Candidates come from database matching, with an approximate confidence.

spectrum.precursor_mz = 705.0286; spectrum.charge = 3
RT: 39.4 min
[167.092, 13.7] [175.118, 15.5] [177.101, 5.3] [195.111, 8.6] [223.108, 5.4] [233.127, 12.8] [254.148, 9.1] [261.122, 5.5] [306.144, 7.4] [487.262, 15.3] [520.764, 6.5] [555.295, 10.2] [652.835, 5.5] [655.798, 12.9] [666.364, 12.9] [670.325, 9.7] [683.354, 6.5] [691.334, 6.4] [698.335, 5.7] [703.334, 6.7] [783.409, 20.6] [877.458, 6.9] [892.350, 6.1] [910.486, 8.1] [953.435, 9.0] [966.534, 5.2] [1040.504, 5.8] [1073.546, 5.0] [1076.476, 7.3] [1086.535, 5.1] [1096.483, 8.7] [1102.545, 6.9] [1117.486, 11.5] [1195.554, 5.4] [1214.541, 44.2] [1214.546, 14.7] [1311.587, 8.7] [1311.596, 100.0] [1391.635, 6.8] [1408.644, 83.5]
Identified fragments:
  175.118 y1
  555.295 y5
  683.354 y6
  910.486 y8
  1073.546 y9
  666.364 b5
  877.458 b7
  520.764 b8^2+
Interpretation: (cam)-RLPQNPNYYNLQGVSHR [speculative]
Neutral mass: 2112.064 Da

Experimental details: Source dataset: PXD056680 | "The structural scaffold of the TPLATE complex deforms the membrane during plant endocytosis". The sample material stems from Arabidopsis thaliana. Enzyme: trypsin. For these spectra the fragmentation method was HCD.